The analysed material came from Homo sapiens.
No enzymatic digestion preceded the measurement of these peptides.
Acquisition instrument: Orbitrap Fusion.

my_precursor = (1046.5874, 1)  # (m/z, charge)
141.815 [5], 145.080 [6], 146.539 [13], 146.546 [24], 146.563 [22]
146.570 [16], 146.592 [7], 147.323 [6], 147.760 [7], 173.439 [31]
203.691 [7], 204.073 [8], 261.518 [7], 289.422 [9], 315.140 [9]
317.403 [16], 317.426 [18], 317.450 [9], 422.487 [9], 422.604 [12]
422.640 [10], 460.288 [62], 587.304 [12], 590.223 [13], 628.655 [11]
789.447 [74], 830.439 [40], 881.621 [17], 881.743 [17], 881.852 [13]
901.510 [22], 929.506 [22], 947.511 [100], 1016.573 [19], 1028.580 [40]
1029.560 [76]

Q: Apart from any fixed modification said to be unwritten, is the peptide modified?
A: None.

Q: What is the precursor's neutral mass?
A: First m/z − 1.00728, then × 1: 1045.580 Da.

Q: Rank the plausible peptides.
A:
1. KEISESRVV - 0.95

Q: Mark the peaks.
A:
- 1029.560: precursor-NH3
- 789.447: y7
- 460.288: y4
- 830.439: b7
- 1028.580: precursor-H2O
- 901.510: a8
- 929.506: b8
- 587.304: b5

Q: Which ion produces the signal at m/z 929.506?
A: m/z 929.506 is labelled b8, which refers to the first 8 residues (KEISESRV), charge 1+.